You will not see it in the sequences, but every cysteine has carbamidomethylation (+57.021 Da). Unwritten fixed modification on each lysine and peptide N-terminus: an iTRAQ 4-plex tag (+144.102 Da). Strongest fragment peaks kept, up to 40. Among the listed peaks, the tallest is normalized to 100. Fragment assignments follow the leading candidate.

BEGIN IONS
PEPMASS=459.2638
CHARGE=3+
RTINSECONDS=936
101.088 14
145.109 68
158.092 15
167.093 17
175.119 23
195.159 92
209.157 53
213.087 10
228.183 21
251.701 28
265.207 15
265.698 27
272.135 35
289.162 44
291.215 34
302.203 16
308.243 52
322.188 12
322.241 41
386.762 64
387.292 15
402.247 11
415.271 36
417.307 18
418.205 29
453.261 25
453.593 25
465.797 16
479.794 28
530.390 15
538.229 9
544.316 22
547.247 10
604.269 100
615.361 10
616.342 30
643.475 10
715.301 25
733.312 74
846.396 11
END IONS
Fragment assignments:
| m/z | ion |
|---|---|
| 604.269 | y(5) |
| 733.312 | y(6) |
| 145.109 | whole tag |
| 386.762 | b(4) 2+ |
| 209.157 | b(1) 2+ |
| 289.162 | y(2) |
| 322.241 | b(3) 2+ |
| 415.271 | b(5) 2+ |
| 272.135 | y(2)-NH3 |
| 418.205 | y(3) |
| 479.794 | b(6) 2+ |
| 265.698 | b(2) 2+ |
| 453.593 | precursor-NH3 3+ |
| 453.261 | precursor-H2O 3+ |
| 715.301 | y(6)-H2O |
| 175.119 | y(1) |
| 544.316 | b(7) 2+ |
| 417.307 | b(1) |
| 158.092 | y(1)-NH3 |
| 530.390 | b(2) |
| 846.396 | y(7) |
| 547.247 | y(4) |
| 643.475 | b(3) |
Peptide: KLLEGEENR
Confidence: secure
Competing matches: none
Molecular formula: C53[13C]6H102N16[15N]2O19
Calculated mass: 1374.7711 Da
Precursor mass error: -1.1 ppm
Cleavages seen: 8 of 8
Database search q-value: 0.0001
From protein: Glial fibrillary acidic protein (GFAP, P14136)
Residues: 368-376
Protein's organism: Homo sapiens
Observed mass: 1374.770 Da
Stretches of unproven order: none

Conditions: This one is from Homo sapiens. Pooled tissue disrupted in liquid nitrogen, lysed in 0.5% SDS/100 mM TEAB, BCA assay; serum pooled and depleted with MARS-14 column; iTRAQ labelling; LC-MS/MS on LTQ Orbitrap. Experimental condition: material: brain vessel tissue; groups in itraq mix: control and three intracranial aneurysm subgroups (pooled). The peptides come from proteins digested with trypsin. Note that the data were acquired on LTQ Orbitrap with HCD fragmentation.